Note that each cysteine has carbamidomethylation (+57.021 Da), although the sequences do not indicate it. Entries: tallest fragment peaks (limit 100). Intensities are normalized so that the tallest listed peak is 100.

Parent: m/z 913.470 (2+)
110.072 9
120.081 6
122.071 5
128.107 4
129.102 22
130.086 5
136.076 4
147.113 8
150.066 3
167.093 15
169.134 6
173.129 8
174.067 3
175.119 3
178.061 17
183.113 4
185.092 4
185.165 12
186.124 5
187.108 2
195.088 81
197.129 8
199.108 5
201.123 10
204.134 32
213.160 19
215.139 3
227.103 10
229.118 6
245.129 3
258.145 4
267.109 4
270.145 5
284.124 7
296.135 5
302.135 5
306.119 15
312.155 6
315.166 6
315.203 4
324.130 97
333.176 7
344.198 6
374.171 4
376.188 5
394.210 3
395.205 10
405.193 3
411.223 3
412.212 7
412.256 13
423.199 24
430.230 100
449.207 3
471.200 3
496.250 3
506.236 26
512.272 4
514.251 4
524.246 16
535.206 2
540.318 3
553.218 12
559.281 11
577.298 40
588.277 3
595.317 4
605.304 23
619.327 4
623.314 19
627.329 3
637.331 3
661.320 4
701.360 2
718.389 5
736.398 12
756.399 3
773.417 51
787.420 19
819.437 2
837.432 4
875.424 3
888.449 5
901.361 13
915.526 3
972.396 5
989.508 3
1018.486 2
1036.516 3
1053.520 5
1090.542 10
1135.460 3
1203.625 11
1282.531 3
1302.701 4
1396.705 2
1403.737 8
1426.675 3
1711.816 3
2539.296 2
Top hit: GHEVTVITTDPVFPEGK (confidence 99%)
Theoretical neutral mass: 1824.9258 Da | Intensity explained: 80% | Cleavages seen: 13 of 16 | Stretches of unproven order: G1-H2, P11-V12
Annotation:
  430.230 y4
  324.130 b3
  195.088 b2
  773.417 y7
  577.298 y5
  204.134 y2
  506.236 b5-H2O
  423.199 b4
  605.304 b6-H2O
  129.102 y1-H2O
  213.160 int VI
  623.314 b6
  524.246 b5
  167.093 a2
  306.119 b3-H2O
  185.165 int VI-CO
  736.398 b7
  559.281 y5-H2O
  1203.625 y11
  1090.542 y10
  227.103 int PE
  395.205 a4
  201.123 int VT
  110.072 imm H
  147.113 y1
  173.129 int VT-CO
  197.129 int PV
  1403.737 y13
  284.124 int PEG
  333.176 y3
  229.118 int EV
  315.166 y3-H2O
  344.198 int PVF
  120.081 imm F
  312.155 int DPV
  169.134 int PV-CO
  130.086 y1-NH3
  888.449 y8
  186.124 y2-H2O
  718.389 b7-H2O
  1053.520 b10
  296.135 a3
  199.108 int PE-CO
  267.109 int HE
  1302.701 y12
  595.317 a6
  183.113 int VT-H2O
  374.171 int FPE
  496.250 a5
  215.139 int IT
  756.399 y7-NH3
  245.129 int FP
  405.193 b4-H2O
  819.437 b8-H2O
  187.108 y2-NH3
  1396.705 b13

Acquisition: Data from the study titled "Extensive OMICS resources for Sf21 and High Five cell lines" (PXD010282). The study covers Spodoptera frugiperda and Trichoplusia ni. Sample conditions: strain: Sf21; material: cells; extract: tryptic peptides, high pH reversed-phase prefractionated; method: MaxQuant Andromeda peak list, HCD FTMS. Proteins were cut into peptides with trypsin. Where isotope peaks gave a fragment's charge, it was converted to its singly charged m/z.